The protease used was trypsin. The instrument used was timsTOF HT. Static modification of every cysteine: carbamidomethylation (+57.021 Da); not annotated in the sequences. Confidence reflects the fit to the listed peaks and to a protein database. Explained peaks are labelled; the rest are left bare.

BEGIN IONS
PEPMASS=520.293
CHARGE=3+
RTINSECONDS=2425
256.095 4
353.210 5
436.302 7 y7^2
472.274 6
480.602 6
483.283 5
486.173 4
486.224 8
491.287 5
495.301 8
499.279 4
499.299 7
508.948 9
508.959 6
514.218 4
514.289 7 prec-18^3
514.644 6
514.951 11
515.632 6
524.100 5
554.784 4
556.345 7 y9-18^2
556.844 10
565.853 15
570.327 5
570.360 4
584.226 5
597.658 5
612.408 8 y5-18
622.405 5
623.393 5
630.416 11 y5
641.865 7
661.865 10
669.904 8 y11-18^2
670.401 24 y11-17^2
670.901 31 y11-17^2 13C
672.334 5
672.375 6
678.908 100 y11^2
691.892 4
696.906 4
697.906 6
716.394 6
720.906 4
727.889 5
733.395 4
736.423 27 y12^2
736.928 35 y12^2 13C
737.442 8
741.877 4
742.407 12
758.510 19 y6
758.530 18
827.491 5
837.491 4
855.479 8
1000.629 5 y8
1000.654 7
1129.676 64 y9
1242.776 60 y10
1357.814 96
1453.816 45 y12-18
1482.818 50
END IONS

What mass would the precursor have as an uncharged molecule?
1557.857 Da, calculated as (m/z − 1.00728) × 3.

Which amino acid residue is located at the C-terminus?
K = lysine.

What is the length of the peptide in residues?
13 residues.

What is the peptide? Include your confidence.
- SDNLEEIKELLKK | 99%

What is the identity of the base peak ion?
The ion at m/z 678.908 is y11^2, corresponding to the last 11 residues (NLEEIKELLKK), charge 2+.

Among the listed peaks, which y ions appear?
y5, y6, y7, y8, y9, y10, y11 and y12.

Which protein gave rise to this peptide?
Uncharacterized protein (D1632_12495, A0A3M7L8U1), residues 56 to 68.